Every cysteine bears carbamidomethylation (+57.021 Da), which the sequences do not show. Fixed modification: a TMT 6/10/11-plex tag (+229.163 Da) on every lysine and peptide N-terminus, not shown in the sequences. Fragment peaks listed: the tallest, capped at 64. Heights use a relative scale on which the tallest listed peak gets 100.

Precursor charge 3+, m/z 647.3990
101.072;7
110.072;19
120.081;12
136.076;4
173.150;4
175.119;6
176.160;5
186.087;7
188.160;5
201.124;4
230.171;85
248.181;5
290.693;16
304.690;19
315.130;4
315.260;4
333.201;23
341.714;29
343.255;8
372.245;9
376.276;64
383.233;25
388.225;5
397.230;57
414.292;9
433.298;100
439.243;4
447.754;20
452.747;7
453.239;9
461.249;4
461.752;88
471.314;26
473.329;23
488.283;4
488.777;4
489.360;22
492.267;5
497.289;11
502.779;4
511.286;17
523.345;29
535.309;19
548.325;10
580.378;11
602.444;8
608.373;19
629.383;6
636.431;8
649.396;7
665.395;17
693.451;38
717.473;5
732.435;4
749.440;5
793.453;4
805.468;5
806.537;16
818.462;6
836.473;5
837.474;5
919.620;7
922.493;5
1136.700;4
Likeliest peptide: LAGHGQEVLIGLFK
ID confidence: 99%
Molecular formula: C85[13C]8H152N20[15N]2O22 | Calculated monoisotopic mass: 1939.1661 Da | Organism: Mus musculus | Cleavage: one end was not made by the enzyme | Order taken from the database: none
Ions assigned:
101.072;7 = Imm-Q
110.072;19 = Imm-H
120.081;12 = Imm-F
136.076;4 = ?
173.150;4 = ?
175.119;6 = ?
176.160;5 = ?
186.087;7 = int GQ
188.160;5 = ?
201.124;4 = ?
230.171;85 = tag ion
248.181;5 = ?
290.693;16 = ?
304.690;19 = b4^2
315.130;4 = int GQE
315.260;4 = a1
333.201;23 = b5^2
341.714;29 = ?
343.255;8 = b1
372.245;9 = ?
376.276;64 = y1
383.233;25 = ?
388.225;5 = b6-H2O^2
397.230;57 = b6^2
414.292;9 = b2
433.298;100 = ?
439.243;4 = ?
447.754;20 = ?
452.747;7 = b7-H2O^2
453.239;9 = b7-NH3^2
461.249;4 = ?
461.752;88 = b7^2
471.314;26 = b3
473.329;23 = ?
488.283;4 = ?
488.777;4 = ?
489.360;22 = ?
492.267;5 = ?
497.289;11 = ?
502.779;4 = ?
511.286;17 = b8^2
523.345;29 = y2
535.309;19 = ?
548.325;10 = ?
580.378;11 = a4
602.444;8 = ?
608.373;19 = b4
629.383;6 = ?
636.431;8 = y3
649.396;7 = ?
665.395;17 = b5
693.451;38 = y4
717.473;5 = ?
732.435;4 = ?
749.440;5 = ?
793.453;4 = b6
805.468;5 = ?
806.537;16 = y5
818.462;6 = ?
836.473;5 = ?
837.474;5 = ?
919.620;7 = y6
922.493;5 = b7
1136.700;4 = ?

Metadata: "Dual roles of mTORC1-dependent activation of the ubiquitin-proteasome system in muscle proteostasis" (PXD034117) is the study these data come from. Sample species: Mus musculus. Recorded for this sample: material: skeletal muscle. The protease here was trypsin. Mass spectrometer used: Q Exactive HF.